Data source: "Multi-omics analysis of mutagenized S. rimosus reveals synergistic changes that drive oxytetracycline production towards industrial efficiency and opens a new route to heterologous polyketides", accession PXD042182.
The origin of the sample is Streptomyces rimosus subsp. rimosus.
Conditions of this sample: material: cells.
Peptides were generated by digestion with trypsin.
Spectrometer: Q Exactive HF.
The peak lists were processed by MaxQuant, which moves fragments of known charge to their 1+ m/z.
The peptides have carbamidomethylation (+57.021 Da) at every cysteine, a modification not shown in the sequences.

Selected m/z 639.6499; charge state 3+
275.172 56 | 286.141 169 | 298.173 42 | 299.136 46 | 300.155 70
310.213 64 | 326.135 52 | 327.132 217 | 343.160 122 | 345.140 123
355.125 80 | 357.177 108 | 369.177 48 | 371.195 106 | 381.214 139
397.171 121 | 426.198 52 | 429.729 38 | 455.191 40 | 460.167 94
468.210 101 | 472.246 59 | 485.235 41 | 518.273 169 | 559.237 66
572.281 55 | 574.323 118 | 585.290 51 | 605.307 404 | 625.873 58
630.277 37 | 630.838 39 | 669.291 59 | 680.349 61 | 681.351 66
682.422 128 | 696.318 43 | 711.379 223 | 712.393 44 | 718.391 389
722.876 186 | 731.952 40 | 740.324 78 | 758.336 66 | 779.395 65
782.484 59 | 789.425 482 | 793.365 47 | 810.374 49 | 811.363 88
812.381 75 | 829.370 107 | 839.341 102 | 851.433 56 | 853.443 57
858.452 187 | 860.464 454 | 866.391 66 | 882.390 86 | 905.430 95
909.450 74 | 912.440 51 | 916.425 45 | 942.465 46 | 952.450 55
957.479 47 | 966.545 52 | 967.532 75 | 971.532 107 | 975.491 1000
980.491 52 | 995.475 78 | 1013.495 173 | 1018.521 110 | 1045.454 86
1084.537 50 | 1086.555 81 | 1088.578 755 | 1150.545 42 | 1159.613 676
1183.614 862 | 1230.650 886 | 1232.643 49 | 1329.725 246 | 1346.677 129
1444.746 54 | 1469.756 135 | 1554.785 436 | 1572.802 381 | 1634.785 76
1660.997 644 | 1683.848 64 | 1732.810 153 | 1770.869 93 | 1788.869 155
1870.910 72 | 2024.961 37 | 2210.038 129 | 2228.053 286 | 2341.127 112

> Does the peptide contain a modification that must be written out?
No modification to report.

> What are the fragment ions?
y3 at 381.214 | y4 at 518.273 | y5 at 605.307 | y6 at 718.391 | y7 at 789.425 | y8 at 860.464 | y9 at 975.491 | y10 at 1088.578 | y11 at 1159.613 | y12 at 1230.650 | y13 at 1329.725 | y14 at 1444.746 | y14(2+) at 722.876 | y15 at 1572.802 | y16(2+) at 851.433 | y17 at 1788.869 | b4 at 345.140 | b8 at 758.336 | b9 at 829.370 | b10 at 942.465 | y9-18 at 957.479 | y15-18 at 1554.785 | y16-18 at 1683.848 | y17-18 at 1770.869 | b4-18 at 327.132 | b5-18 at 455.191 | b7-18 at 669.291 | b8-18 at 740.324 | b9-18 at 811.363 | internal DVA at 286.141 | internal ALD at 300.155 | internal QDV at 343.160 | internal DVAA at 357.177 | internal AALD at 371.195 | internal SEQD at 460.167

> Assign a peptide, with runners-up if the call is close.
GASEQDVAALDAALSHYAK (prob. 99%)

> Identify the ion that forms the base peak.
The ion at m/z 975.491 is y9, corresponding to the last 9 residues (DAALSHYAK), charge 1+.

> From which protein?
Glycerate 2-kinase (garK, A0ABY3YVX4), residues 209 to 227.

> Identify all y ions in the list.
y3, y4, y5, y6, y7, y8, y9, y10, y11, y12, y13, y14, y15, y16 and y17.

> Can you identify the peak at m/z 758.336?
The annotation at m/z 758.336 is b8, which stands for the first 8 residues (GASEQDVA), charge 1+.